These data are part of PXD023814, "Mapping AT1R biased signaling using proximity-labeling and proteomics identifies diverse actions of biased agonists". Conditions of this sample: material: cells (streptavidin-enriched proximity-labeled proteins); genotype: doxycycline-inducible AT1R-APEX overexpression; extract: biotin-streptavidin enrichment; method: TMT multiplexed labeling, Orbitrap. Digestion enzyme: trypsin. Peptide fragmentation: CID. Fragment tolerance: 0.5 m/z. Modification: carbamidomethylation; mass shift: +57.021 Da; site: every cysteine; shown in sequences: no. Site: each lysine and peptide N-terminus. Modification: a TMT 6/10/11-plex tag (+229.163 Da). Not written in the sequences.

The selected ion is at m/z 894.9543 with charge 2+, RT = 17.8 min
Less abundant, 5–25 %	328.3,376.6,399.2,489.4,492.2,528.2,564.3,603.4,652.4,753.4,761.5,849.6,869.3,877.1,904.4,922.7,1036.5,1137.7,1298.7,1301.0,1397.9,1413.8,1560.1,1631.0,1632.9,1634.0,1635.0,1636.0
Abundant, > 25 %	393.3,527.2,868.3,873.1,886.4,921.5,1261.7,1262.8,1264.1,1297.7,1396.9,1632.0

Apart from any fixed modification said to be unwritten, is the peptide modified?
Nope.

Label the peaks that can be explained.
- y1, 376.6
- b1, 393.3
- y2, 489.4
- b2, 492.2
- y3, 603.4
- b3, 652.4
- b4, 753.4
- y5, 761.5
- b5, 868.3
- b5+i, 869.3
- prec-H2O²⁺, 886.4
- y6, 921.5
- y6+i, 922.7
- y7, 1036.5
- y8, 1137.7
- y9, 1297.7
- y9+i, 1298.7
- y10, 1396.9
- y10+i, 1397.9
- b10, 1413.8

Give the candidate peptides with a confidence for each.
YVCTDCGTNLK
Certainty: firm, 99%
Other possibilities: none found

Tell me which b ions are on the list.
b1, b2, b3, b4, b5 and b10.

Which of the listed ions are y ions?
y1, y2, y3, y5, y6, y7, y8, y9 and y10.

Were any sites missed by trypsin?
Missed cleavages: none.

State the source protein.
PDZ and LIM domain protein 1 (PDLIM1, O00151), residues 284 to 294.